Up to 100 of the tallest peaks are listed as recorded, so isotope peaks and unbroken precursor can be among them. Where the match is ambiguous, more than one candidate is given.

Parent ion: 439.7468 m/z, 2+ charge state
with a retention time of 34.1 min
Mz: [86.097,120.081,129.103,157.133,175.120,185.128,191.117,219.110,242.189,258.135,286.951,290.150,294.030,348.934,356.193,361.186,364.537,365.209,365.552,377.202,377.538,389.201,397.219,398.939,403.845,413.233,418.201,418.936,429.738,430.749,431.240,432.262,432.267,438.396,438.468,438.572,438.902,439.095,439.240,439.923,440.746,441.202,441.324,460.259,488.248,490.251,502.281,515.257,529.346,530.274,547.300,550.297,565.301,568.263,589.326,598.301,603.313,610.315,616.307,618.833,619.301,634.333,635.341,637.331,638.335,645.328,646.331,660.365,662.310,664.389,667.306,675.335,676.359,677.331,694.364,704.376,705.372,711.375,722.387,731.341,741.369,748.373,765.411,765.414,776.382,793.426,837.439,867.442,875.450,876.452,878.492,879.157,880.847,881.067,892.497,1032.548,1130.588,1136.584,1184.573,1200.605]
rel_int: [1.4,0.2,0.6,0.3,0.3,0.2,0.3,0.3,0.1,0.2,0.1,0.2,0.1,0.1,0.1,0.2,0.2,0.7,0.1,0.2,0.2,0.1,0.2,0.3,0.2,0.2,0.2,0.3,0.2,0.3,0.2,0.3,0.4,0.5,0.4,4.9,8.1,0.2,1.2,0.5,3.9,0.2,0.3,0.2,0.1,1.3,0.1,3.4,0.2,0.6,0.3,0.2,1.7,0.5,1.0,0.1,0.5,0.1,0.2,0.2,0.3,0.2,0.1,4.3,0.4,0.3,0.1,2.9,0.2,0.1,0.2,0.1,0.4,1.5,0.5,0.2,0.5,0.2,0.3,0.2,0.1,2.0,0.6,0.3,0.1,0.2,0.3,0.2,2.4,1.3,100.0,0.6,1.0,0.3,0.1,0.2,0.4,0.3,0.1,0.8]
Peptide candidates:
1) LAFDRTR - 60%
Peak annotations: 175.120 (y1) | 432.267 (y3) | 547.300 (y4) | 694.364 (y5) | 765.411 (y6) | 185.128 (b2) | 603.313 (b5) | 704.376 (b6) | 530.274 (y4-NH3) | 676.359 (y5-H2O) | 677.331 (y5-NH3) | 748.373 (y6-NH3) | 157.133 (a2) | 430.749 (p-H2O++) | 431.240 (p-NH3++) | 86.097 (imm L/I) | 120.081 (imm F)

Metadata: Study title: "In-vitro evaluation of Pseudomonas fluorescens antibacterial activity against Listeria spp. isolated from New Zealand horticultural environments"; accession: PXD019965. The biological material was derived from Pseudomonas fluorescens. Cultures grown 24 h in BHI broth, pelleted; whole-cell lysates urea-denatured, cysteines alkylated with iodoacetamide, trypsin digested; nanoLC-MS/MS on TripleTOF 6600 with information-dependent acquisition, ProteinPilot search against UniProt P. fluorescens. Cleavage enzyme: trypsin. Measured on TripleTOF 6600.